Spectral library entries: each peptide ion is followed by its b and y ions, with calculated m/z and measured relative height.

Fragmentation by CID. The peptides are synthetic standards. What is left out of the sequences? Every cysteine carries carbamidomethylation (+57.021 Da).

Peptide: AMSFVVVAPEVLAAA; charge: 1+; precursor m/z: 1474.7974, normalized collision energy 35
635.322 -- 10 [b(6)]
670.377 -- 130 [y(7)]
734.391 -- 40 [b(7)]
741.414 -- 100 [y(8)]
805.428 -- 110 [b(8)]
840.483 -- 30 [y(9)]
939.551 -- 30 [y(10)]
1031.523 -- 50 [b(10)]
1038.619 -- 20 [y(11)]
1130.591 -- 160 [b(11)]
1243.676 -- 270 [b(12)]
1272.720 -- 20 [y(13)]
1314.713 -- 549 [b(13)]
1385.750 -- 999 [b(14)]
1403.760 -- 20 [y(14)]

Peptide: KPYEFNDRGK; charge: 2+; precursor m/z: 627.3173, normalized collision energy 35
226.155 -- 45 [b(2)]
360.235 -- 91 [y(3)]
390.190 -- 30 [b(6)++]
475.262 -- 15 [y(4)]
514.743 -- 45 [y(8)++]
518.261 -- 30 [b(4)]
525.754 -- 45 [b(8)++]
554.265 -- 257 [b(9)++]
563.270 -- 999 [y(9)++]
589.305 -- 30 [y(5)]
736.374 -- 91 [y(6)]
865.416 -- 136 [y(7)]
894.399 -- 91 [b(7)]
1028.480 -- 151 [y(8)]
1107.522 -- 15 [b(9)]
1125.532 -- 151 [y(9)]

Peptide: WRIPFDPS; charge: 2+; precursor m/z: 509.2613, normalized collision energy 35
203.103 -- 529 [y(2)]
318.130 -- 90 [y(3)]
343.188 -- 80 [b(2)]
408.214 -- 40 [b(6)++]
416.222 -- 40 [y(7)++]
456.272 -- 300 [b(3)]
465.198 -- 20 [y(4)]
562.251 -- 180 [y(5)]
675.335 -- 100 [y(6)]
700.393 -- 140 [b(5)]
815.420 -- 999 [b(6)]
831.436 -- 10 [y(7)]

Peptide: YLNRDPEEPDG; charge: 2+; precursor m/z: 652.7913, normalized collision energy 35
277.155 -- 20 [b(2)]
288.119 -- 450 [y(3)]
417.162 -- 50 [y(4)]
509.235 -- 40 [b(8)++]
546.204 -- 10 [y(5)]
547.299 -- 80 [b(4)]
557.762 -- 90 [b(9)++]
571.260 -- 30 [y(10)++]
615.275 -- 140 [b(10)++]
643.257 -- 320 [y(6)]
662.326 -- 140 [b(5)]
758.284 -- 50 [y(7)]
759.378 -- 30 [b(6)]
888.421 -- 140 [b(7)]
914.385 -- 20 [y(8)]
1017.464 -- 999 [b(8)]
1028.428 -- 90 [y(9)]

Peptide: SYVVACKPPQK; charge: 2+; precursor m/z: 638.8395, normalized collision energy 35
251.103 -- 380 [b(2)]
350.171 -- 450 [b(3)]
372.224 -- 50 [y(3)]
379.205 -- 30 [y(6)++]
404.705 -- 20 [b(7)++]
414.723 -- 100 [y(7)++]
449.239 -- 130 [b(4)]
464.258 -- 350 [y(8)++]
469.277 -- 899 [y(4)]
513.792 -- 450 [y(9)++]
520.277 -- 130 [b(5)]
595.324 -- 50 [y(10)++]
597.372 -- 240 [y(5)]
680.307 -- 150 [b(6)]
757.403 -- 589 [y(6)]
808.402 -- 110 [b(7)]
828.440 -- 999 [y(7)]
905.455 -- 30 [b(8)]
927.508 -- 539 [y(8)]
1026.576 -- 110 [y(9)]
1130.566 -- 80 [b(10)]

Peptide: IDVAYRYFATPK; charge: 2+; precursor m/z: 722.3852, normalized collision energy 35
229.118 -- 20 [b(2)]
328.187 -- 90 [b(3)]
399.224 -- 60 [b(4)]
441.745 -- 50 [y(7)++]
514.764 -- 20 [b(8)++]
523.277 -- 160 [y(8)++]
558.795 -- 220 [y(9)++]
562.287 -- 110 [b(5)]
563.319 -- 40 [y(5)]
600.806 -- 10 [b(10)++]
608.330 -- 519 [y(10)++]
649.332 -- 20 [b(11)++]
665.843 -- 180 [y(11)++]
881.452 -- 10 [b(7)]
882.483 -- 999 [y(7)]
1028.520 -- 20 [b(8)]
1045.547 -- 529 [y(8)]
1116.584 -- 230 [y(9)]
1215.652 -- 50 [y(10)]
1330.679 -- 20 [y(11)]